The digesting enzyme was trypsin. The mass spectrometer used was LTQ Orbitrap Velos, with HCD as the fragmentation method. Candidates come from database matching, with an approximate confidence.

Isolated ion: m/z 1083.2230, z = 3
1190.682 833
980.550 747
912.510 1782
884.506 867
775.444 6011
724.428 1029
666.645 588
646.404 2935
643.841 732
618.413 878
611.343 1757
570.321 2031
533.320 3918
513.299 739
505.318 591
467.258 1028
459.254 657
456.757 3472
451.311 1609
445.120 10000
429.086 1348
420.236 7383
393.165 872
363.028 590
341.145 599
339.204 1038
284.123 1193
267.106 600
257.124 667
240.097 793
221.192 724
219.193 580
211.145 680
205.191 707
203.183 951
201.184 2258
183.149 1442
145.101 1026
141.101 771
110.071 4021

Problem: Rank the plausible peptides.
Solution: (+304.21)-DIIEHLNM(+15.99)AGGPADTSDPLQQIC(+57.02)K(+304.21), firm

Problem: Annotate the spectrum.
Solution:
- immonium H, 110.071
- internal PL-CO, 183.149
- internal PL, 211.145
- internal QQ, 257.124
- internal EH, 267.106
- internal PAD, 284.123
- internal PLQ, 339.204
- internal GPAD, 341.145
- b1, 420.236
- y1, 451.311
- b5^2, 456.757
- internal PLQQ, 467.258
- a2, 505.318
- b6^2, 513.299
- b2, 533.320
- b7^2, 570.321
- y2, 611.343
- a3, 618.413
- b8^2, 643.841
- b3, 646.404
- y3, 724.428
- b4, 775.444
- a5, 884.506
- b5, 912.510
- y5, 980.550
- y7, 1190.682

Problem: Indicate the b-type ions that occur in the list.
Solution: b1, b2, b3, b4, b5, b6, b7 and b8.

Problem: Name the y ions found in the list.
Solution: y1, y2, y3, y5 and y7.